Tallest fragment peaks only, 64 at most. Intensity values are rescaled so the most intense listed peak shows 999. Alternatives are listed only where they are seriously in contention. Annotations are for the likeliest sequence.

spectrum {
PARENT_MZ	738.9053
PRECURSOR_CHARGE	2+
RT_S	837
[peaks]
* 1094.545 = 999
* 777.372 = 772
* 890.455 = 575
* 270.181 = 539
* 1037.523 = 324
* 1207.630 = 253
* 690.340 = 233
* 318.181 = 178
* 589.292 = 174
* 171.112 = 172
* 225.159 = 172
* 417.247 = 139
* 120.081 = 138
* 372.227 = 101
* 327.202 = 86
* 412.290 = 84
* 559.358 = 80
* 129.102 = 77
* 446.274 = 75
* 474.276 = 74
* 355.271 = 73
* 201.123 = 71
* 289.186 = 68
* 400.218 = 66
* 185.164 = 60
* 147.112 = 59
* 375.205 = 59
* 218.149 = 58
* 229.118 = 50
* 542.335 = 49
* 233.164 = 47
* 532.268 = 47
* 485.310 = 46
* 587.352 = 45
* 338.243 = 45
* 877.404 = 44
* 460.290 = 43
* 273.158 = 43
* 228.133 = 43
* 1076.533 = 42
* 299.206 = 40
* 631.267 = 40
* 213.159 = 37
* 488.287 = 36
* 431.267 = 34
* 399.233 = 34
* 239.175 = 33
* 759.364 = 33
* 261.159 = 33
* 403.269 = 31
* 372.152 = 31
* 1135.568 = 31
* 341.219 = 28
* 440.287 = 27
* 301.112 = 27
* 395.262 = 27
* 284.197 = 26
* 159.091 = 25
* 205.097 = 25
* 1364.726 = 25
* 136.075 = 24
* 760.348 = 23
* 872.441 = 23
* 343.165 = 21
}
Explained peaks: 147.11: y1 +K, 218.15: y2 +A, 289.19: y3 +A, 417.25: y4 +Q, 532.27: y5 +D, 589.29: y6 +G, 690.34: y7 +T, 777.37: y8 +S, 890.46: y9 +L, 1037.52: y10 +F, 1094.55: y11 +G, 1207.63: y12 +L, 171.11: b2 +LG, 270.18: b3 +V, 440.29: b5 +LG, 587.35: b6 +F, 129.10: y1-H2O, 201.12: y2-NH3, 399.23: y4-H2O, 400.22: y4-NH3, 759.36: y8-H2O, 760.35: y8-NH3, 872.44: y9-H2O, 1076.53: y11-H2O, 412.29: a5, 559.36: a6, 185.16: int(VL-CO), 205.10: int(GF), 213.16: int(VL), 233.16: int(FL-CO), 261.16: int(FL), 301.11: int(GDQ), 318.18: int(LGF), 327.20: int(GVLG), 372.15: int(GDQA), 431.27: int(LGFL), 120.08: imm F
Top candidate: LGVLGFLSTGDQAAK
Est. probability: 99%
Alternative assignments: none
Modifications: none | Calculated mass: 1475.7984 Da | Precursor neutral mass: 1475.796 Da

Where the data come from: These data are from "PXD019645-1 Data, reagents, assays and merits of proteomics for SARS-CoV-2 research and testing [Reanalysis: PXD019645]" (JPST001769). Digested with trypsin. Measurements were performed with Orbitrap Fusion Lumos as the instrument.